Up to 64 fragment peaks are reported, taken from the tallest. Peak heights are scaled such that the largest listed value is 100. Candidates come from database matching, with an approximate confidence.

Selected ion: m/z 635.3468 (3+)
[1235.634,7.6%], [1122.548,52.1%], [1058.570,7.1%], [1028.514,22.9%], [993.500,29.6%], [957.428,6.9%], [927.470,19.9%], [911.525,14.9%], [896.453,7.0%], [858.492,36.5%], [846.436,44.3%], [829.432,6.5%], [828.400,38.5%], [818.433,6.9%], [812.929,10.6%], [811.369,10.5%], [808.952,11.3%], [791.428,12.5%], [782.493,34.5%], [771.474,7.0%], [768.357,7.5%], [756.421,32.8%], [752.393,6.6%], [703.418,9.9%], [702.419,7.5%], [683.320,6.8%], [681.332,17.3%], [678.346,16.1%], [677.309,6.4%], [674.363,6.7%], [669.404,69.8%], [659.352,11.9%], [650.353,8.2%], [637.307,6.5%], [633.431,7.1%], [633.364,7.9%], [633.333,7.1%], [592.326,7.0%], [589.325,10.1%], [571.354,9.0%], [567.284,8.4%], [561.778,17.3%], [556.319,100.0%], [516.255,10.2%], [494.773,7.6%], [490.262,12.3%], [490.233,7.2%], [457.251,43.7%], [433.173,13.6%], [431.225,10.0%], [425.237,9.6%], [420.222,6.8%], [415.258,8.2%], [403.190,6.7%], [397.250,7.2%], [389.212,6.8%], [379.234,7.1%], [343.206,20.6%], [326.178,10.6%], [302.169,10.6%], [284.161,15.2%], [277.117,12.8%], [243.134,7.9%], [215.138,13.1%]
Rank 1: unassigned

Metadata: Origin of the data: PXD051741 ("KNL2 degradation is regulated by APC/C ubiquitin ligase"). The sample was obtained from Arabidopsis thaliana. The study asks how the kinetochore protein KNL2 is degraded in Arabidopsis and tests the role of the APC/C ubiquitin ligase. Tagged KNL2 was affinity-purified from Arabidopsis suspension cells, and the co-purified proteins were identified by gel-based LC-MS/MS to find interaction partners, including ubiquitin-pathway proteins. Sample conditions: extract: IgG bead affinity purification, in-gel tryptic digest. Peptides were generated by digestion with trypsin. MS/MS acquired on maXis.